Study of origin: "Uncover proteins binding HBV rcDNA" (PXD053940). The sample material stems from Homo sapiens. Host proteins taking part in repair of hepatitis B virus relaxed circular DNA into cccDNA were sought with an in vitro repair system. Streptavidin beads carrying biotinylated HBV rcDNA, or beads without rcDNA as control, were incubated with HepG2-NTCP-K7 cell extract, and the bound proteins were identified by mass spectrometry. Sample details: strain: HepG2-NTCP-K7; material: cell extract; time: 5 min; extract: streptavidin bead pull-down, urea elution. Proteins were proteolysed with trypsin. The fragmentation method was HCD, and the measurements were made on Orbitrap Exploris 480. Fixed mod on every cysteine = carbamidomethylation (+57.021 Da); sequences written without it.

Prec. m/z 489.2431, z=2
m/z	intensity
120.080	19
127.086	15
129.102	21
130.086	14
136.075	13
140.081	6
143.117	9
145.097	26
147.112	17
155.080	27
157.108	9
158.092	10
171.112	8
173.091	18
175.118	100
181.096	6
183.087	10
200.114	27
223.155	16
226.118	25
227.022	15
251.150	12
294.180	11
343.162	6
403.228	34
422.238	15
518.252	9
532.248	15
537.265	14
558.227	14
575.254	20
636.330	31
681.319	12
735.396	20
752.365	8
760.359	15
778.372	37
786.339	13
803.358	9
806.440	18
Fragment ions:
- 175.12: y1+
- 403.23: y3+
- 518.25: y4+
- 681.32: y5+
- 778.37: y6+
- 200.11: b1+
- 575.25: b4+
- 803.36: b6+
- 157.11: y1-H2O+
- 158.09: y1-NH3+
- 760.36: y6-H2O+
- 558.23: b4-NH3+
- 786.34: b6-NH3+
- 136.08: immonium Y
Hits: {"[+43.0058]-RPYDLDR": "very likely, 90%"}
Modified residues: carbamylation on the N-terminus | Theoretical neutral mass: 976.4726 Da | Precursor mass error: -1.0 ppm | Cleavages seen: 5 of 6 | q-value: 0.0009 | Precursor neutral mass: 976.472 Da | Residues whose order the peaks leave open: L5-D6